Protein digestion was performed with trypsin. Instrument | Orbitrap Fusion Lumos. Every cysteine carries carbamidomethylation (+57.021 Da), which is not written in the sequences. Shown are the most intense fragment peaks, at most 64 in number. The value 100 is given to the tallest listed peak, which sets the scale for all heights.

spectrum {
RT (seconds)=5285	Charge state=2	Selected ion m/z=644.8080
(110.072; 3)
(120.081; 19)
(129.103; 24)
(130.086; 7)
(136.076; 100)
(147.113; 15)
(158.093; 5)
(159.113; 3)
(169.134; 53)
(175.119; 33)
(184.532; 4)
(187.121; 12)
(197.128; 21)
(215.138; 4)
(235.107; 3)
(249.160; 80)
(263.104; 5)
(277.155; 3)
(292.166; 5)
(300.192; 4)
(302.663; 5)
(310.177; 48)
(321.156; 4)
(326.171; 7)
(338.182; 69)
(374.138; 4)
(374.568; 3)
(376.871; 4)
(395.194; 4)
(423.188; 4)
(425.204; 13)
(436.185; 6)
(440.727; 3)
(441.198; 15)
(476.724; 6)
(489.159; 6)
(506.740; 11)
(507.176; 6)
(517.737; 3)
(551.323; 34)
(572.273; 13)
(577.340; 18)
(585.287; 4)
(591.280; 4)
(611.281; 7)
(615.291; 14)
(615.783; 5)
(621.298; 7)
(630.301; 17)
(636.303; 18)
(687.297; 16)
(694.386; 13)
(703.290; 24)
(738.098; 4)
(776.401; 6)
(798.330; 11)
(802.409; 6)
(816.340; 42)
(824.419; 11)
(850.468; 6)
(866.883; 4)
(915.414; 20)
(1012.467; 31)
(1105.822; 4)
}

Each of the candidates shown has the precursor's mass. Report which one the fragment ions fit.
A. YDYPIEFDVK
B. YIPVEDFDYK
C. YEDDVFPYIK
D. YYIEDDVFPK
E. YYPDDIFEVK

Select B (YIPVEDFDYK).

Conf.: confident
Fragment matches: 120.081 = immonium F, 129.103 = y1-18, 130.086 = y1-17, 136.076 = immonium Y, 147.113 = y1, 169.134 = PV-28 internal, 197.128 = PV internal, 235.107 = DF-28 internal, 249.160 = a2, 263.104 = DF internal, 277.155 = b2, 292.166 = y2-18, 310.177 = y2, 326.171 = PVE internal, 425.204 = y3, 441.198 = PVED internal, 506.740 = y8^2+, 507.176 = EDFD internal, 572.273 = y4, 636.303 = parent-17^2+, 687.297 = y5, 703.290 = PVEDFD internal, 798.330 = y6-18, 816.340 = y6, 915.414 = y7, 1012.467 = y8